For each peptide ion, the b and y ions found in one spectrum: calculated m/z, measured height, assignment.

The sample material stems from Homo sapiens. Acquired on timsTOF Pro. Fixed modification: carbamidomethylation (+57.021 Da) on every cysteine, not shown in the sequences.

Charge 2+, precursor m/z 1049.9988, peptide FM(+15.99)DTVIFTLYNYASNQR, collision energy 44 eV
(610.25; 100) (b5)
(723.34; 33) (b6)
(971.45; 37) (b8)
(1015.46; 40) (y8)
(1229.59; 44) (y10)
(1376.66; 47) (y11)
(1588.81; 45) (y13)

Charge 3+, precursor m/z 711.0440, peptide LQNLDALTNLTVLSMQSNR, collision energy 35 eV
(635.29; 72) (y5)
(655.34; 100) (b6)
(722.33; 41) (y6)
(835.41; 54) (y7)
(1035.53; 65) (y9)

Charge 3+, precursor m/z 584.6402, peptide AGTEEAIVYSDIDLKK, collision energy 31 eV
(388.29; 92) (y3)
(491.27; 58) (y8++)
(503.32; 50) (y4)
(559.24; 62) (b6)
(616.40; 83) (y5)
(672.32; 73) (b7)
(697.38; 80) (y12++)
(731.43; 100) (y6)
(761.90; 100) (y13++)
(771.39; 91) (b8)
(818.46; 62) (y7)
(981.53; 93) (y8)
(1080.59; 56) (y9)
(1264.71; 91) (y11)

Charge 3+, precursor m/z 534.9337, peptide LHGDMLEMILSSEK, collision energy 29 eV
(363.19; 76) (y3)
(423.20; 70) (b4)
(450.22; 84) (y4)
(554.24; 69) (b5)
(563.30; 67) (y5)
(667.32; 58) (b6)
(676.39; 83) (y6)
(796.37; 100) (b7)
(807.43; 55) (y7)
(927.41; 40) (b8)
(936.47; 61) (y8)

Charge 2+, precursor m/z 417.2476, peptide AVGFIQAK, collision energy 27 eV
(346.21; 44) (y3)
(459.29; 23) (y4)
(606.36; 26) (y5)
(663.38; 100) (y6)
(762.45; 28) (y7)

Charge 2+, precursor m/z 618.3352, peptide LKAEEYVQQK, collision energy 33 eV
(242.19; 73) (b2)
(502.30; 45) (y4)
(665.36; 32) (y5)
(734.37; 28) (b6)
(794.40; 19) (y6)
(833.44; 46) (b7)
(923.45; 28) (y7)
(961.50; 54) (b8)
(994.48; 100) (y8)

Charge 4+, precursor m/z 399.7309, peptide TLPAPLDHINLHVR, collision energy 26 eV
(376.23; 54) (y6++)
(411.25; 71) (y3)
(423.23; 61) (b8++)
(444.76; 78) (y7++)
(502.28; 69) (y8++)
(524.33; 53) (y4)
(607.34; 52) (y10++)
(638.37; 100) (y5)
(642.86; 43) (y11++)
(751.46; 69) (y6)
(888.52; 73) (y7)
(1003.54; 37) (y8)
(1116.63; 30) (y9)

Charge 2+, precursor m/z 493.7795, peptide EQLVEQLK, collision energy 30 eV
(371.19; 25) (b3)
(388.26; 57) (y3)
(470.26; 78) (b4)
(616.37; 100) (y5)
(729.45; 24) (y6)
(840.45; 32) (b7)

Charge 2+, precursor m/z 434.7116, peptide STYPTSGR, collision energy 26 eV
(319.17; 18) (y3)
(420.22; 16) (y4)
(517.27; 100) (y5)
(680.34; 71) (y6)
(781.38; 14) (y7)

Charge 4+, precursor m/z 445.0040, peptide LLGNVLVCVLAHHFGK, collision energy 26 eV
(351.20; 11) (y3)
(398.24; 70) (b4)
(405.22; 83) (y7++)
(488.26; 20) (y4)
(497.31; 48) (b5)
(534.77; 70) (y9++)
(584.31; 100) (y10++)
(625.32; 71) (y5)
(696.36; 83) (y6)
(709.46; 54) (b7)
(775.92; 36) (y14++)
(809.44; 46) (y7)
(908.51; 40) (y8)
(1068.54; 42) (y9)

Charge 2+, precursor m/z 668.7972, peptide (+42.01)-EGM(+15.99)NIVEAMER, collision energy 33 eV
(506.24; 46) (y4)
(635.28; 60) (y5)
(734.35; 100) (y6)
(847.43; 33) (y7)
(961.48; 53) (y8)

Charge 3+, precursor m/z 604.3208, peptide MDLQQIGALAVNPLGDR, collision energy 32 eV
(290.15; 48) (y2)
(385.71; 27) (y7++)
(460.25; 83) (y4)
(488.22; 70) (b4)
(557.30; 77) (y5)
(616.28; 28) (b5)
(671.35; 71) (y6)
(729.36; 100) (b6)
(770.42; 47) (y7)
(786.38; 59) (b7)
(841.45; 52) (y8)
(954.54; 42) (y9)
(970.50; 48) (b9)
(1082.60; 48) (y11)

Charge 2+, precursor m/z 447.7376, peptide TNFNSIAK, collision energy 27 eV
(216.10; 33) (b2)
(331.23; 20) (y3)
(363.17; 25) (b3)
(418.27; 55) (y4)
(532.31; 23) (y5)
(564.24; 25) (b5)
(679.38; 100) (y6)
(793.42; 60) (y7)

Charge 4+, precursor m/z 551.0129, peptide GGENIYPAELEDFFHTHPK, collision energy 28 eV
(244.09; 43) (b3)
(244.17; 37) (y2)
(358.14; 58) (b4)
(381.22; 100) (y3)
(471.22; 61) (b5)
(482.27; 40) (y4)
(514.75; 53) (y8++)
(579.27; 82) (y9++)
(619.33; 44) (y5)
(634.28; 44) (b6)
(635.81; 63) (y10++)
(700.34; 43) (y11++)
(735.85; 51) (y12++)
(766.40; 41) (y6)
(784.38; 54) (y13++)
(802.37; 21) (b8)
(865.91; 59) (y14++)
(913.47; 72) (y7)
(931.42; 49) (b9)
(1028.49; 41) (y8)
(1157.54; 31) (y9)
(1270.62; 17) (y10)